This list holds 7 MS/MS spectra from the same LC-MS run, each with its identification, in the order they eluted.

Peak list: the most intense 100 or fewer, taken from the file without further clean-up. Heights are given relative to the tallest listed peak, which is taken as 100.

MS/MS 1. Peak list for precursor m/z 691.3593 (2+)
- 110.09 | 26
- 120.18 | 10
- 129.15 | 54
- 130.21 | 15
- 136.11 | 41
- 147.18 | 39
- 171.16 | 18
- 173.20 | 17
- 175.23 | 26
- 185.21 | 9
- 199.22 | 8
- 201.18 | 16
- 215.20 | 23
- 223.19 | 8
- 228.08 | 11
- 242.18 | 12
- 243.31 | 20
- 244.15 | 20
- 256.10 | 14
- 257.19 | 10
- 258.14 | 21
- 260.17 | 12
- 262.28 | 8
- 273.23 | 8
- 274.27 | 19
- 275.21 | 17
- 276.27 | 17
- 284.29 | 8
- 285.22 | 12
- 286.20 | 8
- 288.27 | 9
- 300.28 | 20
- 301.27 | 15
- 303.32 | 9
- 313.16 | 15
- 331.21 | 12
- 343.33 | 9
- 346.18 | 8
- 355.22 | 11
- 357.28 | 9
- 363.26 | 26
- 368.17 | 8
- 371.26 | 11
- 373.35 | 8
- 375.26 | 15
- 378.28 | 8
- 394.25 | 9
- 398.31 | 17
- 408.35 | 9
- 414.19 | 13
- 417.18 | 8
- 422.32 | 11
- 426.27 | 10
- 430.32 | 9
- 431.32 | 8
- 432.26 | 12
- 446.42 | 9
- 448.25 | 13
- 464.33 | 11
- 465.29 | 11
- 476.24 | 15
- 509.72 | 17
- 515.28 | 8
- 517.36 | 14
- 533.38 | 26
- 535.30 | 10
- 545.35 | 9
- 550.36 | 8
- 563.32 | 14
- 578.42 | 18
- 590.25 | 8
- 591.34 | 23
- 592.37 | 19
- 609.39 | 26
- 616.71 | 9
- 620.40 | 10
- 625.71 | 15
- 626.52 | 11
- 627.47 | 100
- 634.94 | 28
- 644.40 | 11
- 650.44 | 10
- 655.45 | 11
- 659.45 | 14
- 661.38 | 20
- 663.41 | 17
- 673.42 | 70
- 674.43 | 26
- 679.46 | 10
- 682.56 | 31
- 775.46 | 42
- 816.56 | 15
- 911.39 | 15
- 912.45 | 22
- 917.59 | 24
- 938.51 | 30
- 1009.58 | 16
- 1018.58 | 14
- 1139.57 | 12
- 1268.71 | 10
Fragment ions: 147.18 = y_1 +K | 422.32 = y_3 +FK | 550.36 = y_4 +Q | 679.46 = y_5 +E | 816.56 = y_6 +H | 917.59 = y_7 +T | 1018.58 = y_8 +T | 1268.71 = y_10 +SY | 634.94 = y_10 2+ | 201.18 = b_2 +IS | 417.18 = b_7 2+ | 129.15 = y_1-H2O | 258.14 = y_2-NH3 | 346.18 = b_3-H2O | 173.20 = a_2 | 682.56 = precursor-H2O 2+ | 110.09 = immonium H | 120.18 = immonium F | 136.11 = immonium Y
Rank 1: ISYTTHEQFKK [almost certain, 99%]
Formula: C63H96N16O19 | Calculated monoisotopic mass: 1380.7038 Da | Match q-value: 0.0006

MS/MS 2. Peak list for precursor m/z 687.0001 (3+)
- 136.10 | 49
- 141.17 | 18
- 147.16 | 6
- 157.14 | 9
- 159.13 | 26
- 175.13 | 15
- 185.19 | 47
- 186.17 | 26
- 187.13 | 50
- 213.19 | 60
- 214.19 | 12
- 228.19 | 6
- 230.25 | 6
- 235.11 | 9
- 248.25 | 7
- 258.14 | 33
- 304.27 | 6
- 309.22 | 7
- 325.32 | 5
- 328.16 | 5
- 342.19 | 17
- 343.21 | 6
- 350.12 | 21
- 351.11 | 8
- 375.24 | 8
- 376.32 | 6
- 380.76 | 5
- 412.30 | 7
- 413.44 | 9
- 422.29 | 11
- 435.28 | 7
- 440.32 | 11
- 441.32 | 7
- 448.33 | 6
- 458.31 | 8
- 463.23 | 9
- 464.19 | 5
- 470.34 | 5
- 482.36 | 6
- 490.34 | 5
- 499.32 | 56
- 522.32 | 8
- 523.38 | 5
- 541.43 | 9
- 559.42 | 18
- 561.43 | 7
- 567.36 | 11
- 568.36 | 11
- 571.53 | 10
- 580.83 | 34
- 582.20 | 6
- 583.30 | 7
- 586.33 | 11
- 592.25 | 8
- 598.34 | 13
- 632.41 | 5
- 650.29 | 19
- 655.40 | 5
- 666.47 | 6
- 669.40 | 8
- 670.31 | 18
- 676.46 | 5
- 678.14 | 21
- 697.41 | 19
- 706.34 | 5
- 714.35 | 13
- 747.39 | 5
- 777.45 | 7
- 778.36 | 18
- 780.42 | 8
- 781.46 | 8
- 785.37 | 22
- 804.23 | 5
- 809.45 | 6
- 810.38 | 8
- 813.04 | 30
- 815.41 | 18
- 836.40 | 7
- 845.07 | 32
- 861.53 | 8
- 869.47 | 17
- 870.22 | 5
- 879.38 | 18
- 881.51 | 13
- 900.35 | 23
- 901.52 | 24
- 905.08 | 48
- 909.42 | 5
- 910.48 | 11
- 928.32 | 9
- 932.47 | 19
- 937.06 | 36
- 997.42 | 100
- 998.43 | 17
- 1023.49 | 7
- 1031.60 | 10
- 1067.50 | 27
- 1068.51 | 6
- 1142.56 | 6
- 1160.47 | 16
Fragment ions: 175.13 = y_1 +R | 304.27 = y_2 +E | 375.24 = y_3 +A | 522.32 = y_4 +M[+15.9949] | 650.29 = y_5 +Q | 778.36 = y_6 +Q | 879.38 = y_7 +T | 440.32 = y_7 2+ | 809.45 = y_13 2+ | 845.07 = y_14 2+ +A | 901.52 = y_15 2+ +I | 937.06 = y_16 2+ +A | 187.13 = b_2 +GE | 258.14 = b_3 +A | 598.34 = b_6 +IAR | 412.30 = b_8 2+ +PQ | 1067.50 = b_10 +ED | 157.14 = y_1-H2O | 869.47 = b_16-H2O 2+ | 159.13 = a_2 | 230.25 = a_3 | 1068.51 = b_10 iso1
Rank 1: GEAIARPQEDITQQM[+15.9949]AER [almost certain, 99%]
Formula: C83H139N27O32S | Calculated monoisotopic mass: 2057.9800 Da | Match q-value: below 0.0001

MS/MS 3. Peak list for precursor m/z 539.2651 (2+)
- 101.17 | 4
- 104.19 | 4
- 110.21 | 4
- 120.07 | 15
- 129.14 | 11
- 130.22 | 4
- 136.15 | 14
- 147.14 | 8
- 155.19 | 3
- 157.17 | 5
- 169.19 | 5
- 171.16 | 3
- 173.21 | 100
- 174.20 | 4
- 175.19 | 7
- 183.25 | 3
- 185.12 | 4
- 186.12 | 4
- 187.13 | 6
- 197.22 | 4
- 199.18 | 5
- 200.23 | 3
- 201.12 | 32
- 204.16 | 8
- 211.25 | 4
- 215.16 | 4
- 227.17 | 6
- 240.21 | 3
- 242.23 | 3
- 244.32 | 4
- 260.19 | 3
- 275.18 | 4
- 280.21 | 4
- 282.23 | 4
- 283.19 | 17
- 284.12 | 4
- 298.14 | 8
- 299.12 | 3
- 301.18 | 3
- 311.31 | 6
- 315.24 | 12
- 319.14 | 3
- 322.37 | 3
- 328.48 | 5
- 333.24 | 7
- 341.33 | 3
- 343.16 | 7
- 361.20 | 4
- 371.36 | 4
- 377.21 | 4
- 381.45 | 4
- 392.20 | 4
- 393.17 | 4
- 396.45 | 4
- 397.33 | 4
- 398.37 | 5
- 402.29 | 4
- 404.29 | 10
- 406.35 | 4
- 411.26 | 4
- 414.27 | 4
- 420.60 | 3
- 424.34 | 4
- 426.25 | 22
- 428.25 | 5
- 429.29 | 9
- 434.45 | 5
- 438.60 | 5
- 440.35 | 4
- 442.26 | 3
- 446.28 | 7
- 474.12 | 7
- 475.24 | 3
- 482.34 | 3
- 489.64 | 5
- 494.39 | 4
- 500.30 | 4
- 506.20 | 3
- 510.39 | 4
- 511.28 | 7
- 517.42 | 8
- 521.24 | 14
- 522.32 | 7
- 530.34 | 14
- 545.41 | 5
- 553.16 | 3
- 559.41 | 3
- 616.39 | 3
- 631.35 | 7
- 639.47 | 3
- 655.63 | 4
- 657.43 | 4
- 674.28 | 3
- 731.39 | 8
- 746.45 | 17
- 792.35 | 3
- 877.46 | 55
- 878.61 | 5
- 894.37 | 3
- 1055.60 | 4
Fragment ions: 147.14 = y_1 +K | 204.16 = y_2 +G | 333.24 = y_3 +E | 404.29 = y_4 +A | 517.42 = y_5 +L | 631.35 = y_6 +N | 746.45 = y_7 +D | 877.46 = y_8 +M | 201.12 = b_2 +TV | 674.28 = b_6 | 129.14 = y_1-H2O | 187.13 = y_2-NH3 | 315.24 = y_3-H2O | 500.30 = y_5-NH3 | 183.25 = b_2-H2O | 429.29 = b_4-H2O | 657.43 = b_6-NH3 | 173.21 = a_2 | 530.34 = precursor-H2O 2+ | 104.19 = immonium M | 878.61 = y_8 iso1
Rank 1: TVMDNLAEGK [almost certain, 99%]
Formula: C44H76N12O17S | Calculated monoisotopic mass: 1076.5172 Da | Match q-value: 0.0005

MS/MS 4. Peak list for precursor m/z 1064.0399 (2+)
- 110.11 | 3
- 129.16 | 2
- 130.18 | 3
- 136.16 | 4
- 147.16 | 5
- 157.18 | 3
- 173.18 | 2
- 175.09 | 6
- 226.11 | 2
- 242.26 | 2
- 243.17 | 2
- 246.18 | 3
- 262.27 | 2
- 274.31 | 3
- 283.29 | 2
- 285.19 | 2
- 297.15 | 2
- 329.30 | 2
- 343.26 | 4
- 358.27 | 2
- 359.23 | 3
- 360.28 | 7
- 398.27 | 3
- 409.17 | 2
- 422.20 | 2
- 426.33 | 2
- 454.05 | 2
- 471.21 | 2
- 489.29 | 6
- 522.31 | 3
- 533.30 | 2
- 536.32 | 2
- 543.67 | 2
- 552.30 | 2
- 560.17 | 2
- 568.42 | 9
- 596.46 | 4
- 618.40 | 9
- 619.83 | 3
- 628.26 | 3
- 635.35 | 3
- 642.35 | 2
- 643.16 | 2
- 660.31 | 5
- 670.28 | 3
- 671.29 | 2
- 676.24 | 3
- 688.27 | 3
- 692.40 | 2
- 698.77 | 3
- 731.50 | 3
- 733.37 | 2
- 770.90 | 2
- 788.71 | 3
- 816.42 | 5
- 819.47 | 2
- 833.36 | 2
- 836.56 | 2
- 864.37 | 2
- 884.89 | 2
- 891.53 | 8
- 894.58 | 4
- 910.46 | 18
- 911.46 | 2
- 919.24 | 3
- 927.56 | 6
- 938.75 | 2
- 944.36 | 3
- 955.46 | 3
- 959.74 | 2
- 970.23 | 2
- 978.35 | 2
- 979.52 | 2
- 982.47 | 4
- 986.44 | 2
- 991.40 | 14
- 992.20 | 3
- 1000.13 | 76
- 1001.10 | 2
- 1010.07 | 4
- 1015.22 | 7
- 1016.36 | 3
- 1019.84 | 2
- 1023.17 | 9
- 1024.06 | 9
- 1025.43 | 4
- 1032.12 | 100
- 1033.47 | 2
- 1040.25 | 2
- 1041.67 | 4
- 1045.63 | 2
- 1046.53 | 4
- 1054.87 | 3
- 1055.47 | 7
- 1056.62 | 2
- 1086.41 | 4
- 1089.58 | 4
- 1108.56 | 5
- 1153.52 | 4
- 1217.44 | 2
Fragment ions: 175.09 = y_1 +R | 274.31 = y_2 +V | 635.35 = y_5 +PYT | 910.46 = y_7 +KF | 1025.43 = y_8 +D | 426.33 = b_4 | 596.46 = b_6 +AV | 955.46 = b_9 +M[+15.9949]PD | 1217.44 = b_11 +M[+15.9949]D | 157.18 = y_1-H2O | 358.27 = y_3-NH3 | 618.40 = y_5-NH3 | 129.16 = a_1 | 285.19 = a_3 | 398.27 = a_4 | 568.42 = a_6 | 136.16 = immonium Y | 911.46 = y_7 iso1
Rank 1: RGVLAVM[+15.9949]PDM[+15.9949]DKFPYTVR [highly likely, 90%]
Formula: C94H151N25O27S2 | Calculated monoisotopic mass: 2126.0653 Da | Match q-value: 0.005

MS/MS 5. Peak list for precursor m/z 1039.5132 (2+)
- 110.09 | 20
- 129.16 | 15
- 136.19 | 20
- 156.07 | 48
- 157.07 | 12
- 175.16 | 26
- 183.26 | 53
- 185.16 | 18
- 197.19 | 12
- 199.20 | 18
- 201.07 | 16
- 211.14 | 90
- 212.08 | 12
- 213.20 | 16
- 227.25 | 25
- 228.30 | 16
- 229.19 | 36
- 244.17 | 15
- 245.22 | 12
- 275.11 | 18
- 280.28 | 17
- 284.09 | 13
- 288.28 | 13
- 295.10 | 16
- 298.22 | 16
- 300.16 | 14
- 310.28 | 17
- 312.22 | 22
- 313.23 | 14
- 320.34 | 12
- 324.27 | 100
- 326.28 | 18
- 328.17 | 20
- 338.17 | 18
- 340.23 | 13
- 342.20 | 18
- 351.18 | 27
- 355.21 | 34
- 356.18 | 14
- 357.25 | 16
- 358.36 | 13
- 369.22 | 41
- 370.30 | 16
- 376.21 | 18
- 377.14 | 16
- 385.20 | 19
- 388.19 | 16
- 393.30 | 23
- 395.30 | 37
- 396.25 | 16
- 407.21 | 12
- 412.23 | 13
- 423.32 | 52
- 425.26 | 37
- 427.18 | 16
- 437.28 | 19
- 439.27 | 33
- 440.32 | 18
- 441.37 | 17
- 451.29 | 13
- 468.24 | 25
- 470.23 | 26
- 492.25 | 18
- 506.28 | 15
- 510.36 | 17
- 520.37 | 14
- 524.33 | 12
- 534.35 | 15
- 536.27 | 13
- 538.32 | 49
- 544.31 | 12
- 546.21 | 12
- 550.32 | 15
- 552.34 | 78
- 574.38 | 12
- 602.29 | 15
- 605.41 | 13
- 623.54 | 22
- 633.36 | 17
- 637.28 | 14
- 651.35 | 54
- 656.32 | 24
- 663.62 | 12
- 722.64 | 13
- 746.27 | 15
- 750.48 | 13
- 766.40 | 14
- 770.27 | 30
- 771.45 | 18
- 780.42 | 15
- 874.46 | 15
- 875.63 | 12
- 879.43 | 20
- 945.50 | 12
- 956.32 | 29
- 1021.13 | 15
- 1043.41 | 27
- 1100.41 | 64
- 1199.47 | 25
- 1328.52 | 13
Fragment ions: 156.07 = y_1 +H | 227.25 = y_2 +A | 355.21 = y_3 +Q | 470.23 = y_4 +D | 656.32 = y_5 +W | 770.27 = y_6 +N | 956.32 = y_8 +GE | 1043.41 = y_9 +S | 1100.41 = y_10 +G | 1199.47 = y_11 +V | 1328.52 = y_12 +E | 229.19 = b_2 +ID | 328.17 = b_3 +V | 425.26 = b_4 +P | 538.32 = b_5 +L | 651.35 = b_6 +L | 750.48 = b_7 +V | 879.43 = b_8 +E | 338.17 = y_3-NH3 | 211.14 = b_2-H2O | 407.21 = b_4-H2O | 520.37 = b_5-H2O | 633.36 = b_6-H2O | 201.07 = a_2 | 300.16 = a_3 | 510.36 = a_5 | 110.09 = immonium H | 771.45 = y_6 iso1
Rank 1: IDVPLLVEVGSGENWDQAH [almost certain, 99%]
Formula: C92H140N24O31 | Calculated monoisotopic mass: 2077.0116 Da | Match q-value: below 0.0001

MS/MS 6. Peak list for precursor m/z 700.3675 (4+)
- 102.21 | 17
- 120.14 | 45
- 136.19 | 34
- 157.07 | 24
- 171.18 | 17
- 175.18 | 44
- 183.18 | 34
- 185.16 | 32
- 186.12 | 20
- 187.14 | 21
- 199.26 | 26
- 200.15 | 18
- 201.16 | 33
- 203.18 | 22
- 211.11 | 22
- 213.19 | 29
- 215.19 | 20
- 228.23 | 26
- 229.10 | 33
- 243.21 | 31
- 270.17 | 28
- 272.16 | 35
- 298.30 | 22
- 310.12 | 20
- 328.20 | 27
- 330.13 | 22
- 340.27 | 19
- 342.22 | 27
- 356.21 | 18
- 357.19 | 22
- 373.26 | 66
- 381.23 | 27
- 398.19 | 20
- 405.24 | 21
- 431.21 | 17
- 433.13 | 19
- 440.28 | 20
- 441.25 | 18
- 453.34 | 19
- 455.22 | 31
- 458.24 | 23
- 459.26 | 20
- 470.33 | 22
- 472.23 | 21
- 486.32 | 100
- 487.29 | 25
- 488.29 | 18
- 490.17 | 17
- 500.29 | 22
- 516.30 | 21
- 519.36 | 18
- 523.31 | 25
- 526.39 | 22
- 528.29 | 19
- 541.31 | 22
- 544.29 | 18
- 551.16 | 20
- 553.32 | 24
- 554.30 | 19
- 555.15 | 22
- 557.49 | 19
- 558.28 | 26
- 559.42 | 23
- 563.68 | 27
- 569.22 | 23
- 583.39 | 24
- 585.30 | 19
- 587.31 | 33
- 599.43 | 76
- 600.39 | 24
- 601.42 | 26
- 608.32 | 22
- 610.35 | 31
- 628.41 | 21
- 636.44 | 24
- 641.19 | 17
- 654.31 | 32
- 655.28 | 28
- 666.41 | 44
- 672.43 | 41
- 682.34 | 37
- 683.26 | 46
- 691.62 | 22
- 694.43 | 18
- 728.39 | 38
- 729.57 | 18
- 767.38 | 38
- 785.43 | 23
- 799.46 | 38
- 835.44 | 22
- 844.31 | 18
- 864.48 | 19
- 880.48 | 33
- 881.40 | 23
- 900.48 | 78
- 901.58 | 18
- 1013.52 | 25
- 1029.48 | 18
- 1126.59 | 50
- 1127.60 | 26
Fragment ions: 175.18 = y_1 +R | 272.16 = y_2 +P | 373.26 = y_3 +T | 486.32 = y_4 +I | 599.43 = y_5 +I | 728.39 = y_6 +E | 799.46 = y_7 +A | 1029.48 = y_9 +TE | 1126.59 = y_10 +P | 203.18 = b_2 +TT | 431.21 = b_4 +LD | 672.43 = b_6 +QL | 785.43 = b_7 +L | 900.48 = b_8 +D | 1013.52 = b_9 +I | 356.21 = y_3-NH3 | 541.31 = b_5-H2O | 654.31 = b_6-H2O | 136.19 = immonium Y | 487.29 = y_4 iso1 | 600.39 = y_5 iso1 | 729.57 = y_6 iso1 | 901.58 = b_8 iso1 | 1127.60 = y_10 iso1
Rank 1: TTLDQLLDIVQGPDYPTEAEIITPR [almost certain, 99%]
Formula: C124H200N30O43 | Calculated monoisotopic mass: 2797.4386 Da | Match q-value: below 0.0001

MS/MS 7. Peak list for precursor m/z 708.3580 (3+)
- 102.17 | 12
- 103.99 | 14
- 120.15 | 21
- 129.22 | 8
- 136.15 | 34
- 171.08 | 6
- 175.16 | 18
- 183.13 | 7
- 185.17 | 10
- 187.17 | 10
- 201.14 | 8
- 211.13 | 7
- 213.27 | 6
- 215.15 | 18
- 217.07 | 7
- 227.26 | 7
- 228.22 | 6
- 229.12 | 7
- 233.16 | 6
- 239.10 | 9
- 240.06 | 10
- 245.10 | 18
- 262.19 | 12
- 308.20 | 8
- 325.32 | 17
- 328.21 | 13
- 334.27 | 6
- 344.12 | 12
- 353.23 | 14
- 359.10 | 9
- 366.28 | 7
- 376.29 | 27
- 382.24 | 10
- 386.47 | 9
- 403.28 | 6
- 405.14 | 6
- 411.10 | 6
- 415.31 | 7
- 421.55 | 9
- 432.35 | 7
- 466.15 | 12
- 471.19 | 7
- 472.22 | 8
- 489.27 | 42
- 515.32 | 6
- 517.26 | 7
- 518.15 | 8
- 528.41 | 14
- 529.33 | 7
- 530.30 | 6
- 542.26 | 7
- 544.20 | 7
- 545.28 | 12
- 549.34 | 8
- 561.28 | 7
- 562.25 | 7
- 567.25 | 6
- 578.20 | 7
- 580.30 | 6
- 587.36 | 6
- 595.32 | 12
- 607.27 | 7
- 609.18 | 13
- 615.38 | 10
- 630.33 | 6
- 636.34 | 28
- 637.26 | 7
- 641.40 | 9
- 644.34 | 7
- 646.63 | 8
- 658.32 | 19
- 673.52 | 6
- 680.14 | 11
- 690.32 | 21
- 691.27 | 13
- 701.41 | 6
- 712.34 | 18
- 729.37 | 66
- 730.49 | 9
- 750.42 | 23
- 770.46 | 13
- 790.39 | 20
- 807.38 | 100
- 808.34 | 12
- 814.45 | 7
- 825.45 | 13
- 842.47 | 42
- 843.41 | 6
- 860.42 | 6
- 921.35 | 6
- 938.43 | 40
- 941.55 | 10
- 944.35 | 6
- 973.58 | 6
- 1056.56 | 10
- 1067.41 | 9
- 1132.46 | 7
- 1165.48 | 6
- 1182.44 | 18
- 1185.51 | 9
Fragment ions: 175.16 = y_1 +R | 262.19 = y_2 +S | 489.27 = y_4 +IN | 636.34 = y_5 +F | 750.42 = y_6 +N | 807.38 = y_7 +G | 938.43 = y_8 +M | 1067.41 = y_9 +E | 1182.44 = y_10 +D | 325.32 = b_3 +NPI | 382.24 = b_4 +G | 545.28 = b_5 +Y | 658.32 = b_6 +L | 729.37 = b_7 +A | 842.47 = b_8 +I | 941.55 = b_9 +V | 1056.56 = b_10 +D | 1185.51 = b_11 +E | 472.22 = y_4-NH3 | 1165.48 = y_10-NH3 | 712.34 = b_7-NH3 | 825.45 = b_8-NH3 | 517.26 = a_5 | 630.33 = a_6 | 701.41 = a_7 | 814.45 = a_8 | 245.10 = y_2-NH3 or y_4 2+ | 641.40 = y_11 2+ or b_6-NH3 | 790.39 = y_7-NH3 or y_14 2+ | 103.99 = immonium M | 120.15 = immonium F | 136.15 = immonium Y | 637.26 = y_5 iso1 | 730.49 = b_7 iso1 | 808.34 = y_7 iso1 | 843.41 = b_8 iso1
Rank 1: NPIGYLAIVDEMGNFINSR [almost certain, 99%]
Formula: C94H147N25O29S | Calculated monoisotopic mass: 2122.0517 Da | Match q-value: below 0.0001

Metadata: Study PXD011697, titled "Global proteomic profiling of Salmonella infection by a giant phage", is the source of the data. The sample under study is from Salmonella phage SPN3US. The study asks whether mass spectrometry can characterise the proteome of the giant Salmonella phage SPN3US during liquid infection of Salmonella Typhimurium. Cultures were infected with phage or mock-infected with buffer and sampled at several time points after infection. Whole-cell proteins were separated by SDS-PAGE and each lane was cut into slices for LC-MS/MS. The sample: material: cells; medium: M9CA medium with glucose. The protein sample was treated with trypsin for digestion. Source instrument: Orbitrap Fusion Lumos. Fragment tolerance: 0.5 m/z.